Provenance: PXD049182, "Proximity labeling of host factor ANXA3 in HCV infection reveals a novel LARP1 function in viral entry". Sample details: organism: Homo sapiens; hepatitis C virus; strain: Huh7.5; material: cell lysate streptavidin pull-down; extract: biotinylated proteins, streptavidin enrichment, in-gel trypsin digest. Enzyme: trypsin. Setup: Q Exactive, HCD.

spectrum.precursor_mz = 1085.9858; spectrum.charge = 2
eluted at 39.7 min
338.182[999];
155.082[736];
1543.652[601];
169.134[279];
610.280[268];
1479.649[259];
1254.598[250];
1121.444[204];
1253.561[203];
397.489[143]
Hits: {"GPVSGTEPEPVYSM[+15.9949]EAADYR": "60%"}
Marked peaks: [(338.182, "y2"), (1121.444, "y9"), (1543.652, "y13"), (155.082, "b2"), (610.280, "b7-H2O")]